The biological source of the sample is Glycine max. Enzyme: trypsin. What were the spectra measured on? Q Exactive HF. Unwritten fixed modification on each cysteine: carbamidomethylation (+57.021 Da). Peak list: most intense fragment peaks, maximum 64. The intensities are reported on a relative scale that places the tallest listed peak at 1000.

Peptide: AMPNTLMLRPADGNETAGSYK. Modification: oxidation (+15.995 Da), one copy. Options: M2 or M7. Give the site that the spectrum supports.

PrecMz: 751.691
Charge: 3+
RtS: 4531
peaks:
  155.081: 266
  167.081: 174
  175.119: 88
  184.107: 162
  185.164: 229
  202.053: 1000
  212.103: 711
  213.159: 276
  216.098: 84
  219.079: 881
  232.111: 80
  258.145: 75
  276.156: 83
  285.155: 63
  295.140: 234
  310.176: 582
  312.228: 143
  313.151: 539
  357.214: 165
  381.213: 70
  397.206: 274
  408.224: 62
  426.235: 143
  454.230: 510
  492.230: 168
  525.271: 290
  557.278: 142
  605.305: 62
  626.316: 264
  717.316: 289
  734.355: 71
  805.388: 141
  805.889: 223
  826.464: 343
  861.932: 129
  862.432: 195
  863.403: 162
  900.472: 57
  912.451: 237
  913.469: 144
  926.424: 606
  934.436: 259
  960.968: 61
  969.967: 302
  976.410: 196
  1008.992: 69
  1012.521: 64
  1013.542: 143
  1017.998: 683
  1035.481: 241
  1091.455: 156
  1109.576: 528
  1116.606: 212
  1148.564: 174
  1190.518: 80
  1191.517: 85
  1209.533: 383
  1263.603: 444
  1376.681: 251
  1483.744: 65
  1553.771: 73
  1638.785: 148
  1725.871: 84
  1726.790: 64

The modified residue is M2: AM[+15.9949]PNTLMLRPADGNETAGSYK. With the modification on M2 there is a fit to b2 at 219.079, y17++ at 912.451 and y19++ at 1017.998; with it on M7 there is not.

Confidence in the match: 0.99
Peak annotations:
* 155.081 = b2-CH4SO
* 216.098 = internal AGS
* 219.079 = b2
* 295.140 = internal PNT-H2O
* 310.176 = y2
* 313.151 = internal PNT
* 397.206 = y3
* 426.235 = internal PNTL
* 454.230 = y4
* 525.271 = y5
* 557.278 = internal PNTLM
* 626.316 = y6
* 805.388 = y15++
* 805.889 = y15++ 13C
* 861.932 = y16++
* 862.432 = y16++ 13C
* 912.451 = y17++
* 926.424 = y9
* 960.968 = y18-NH3++
* 1008.992 = y19-H2O++
* 1017.998 = y19++
* 1191.517 = y12-H2O
* 1209.533 = y12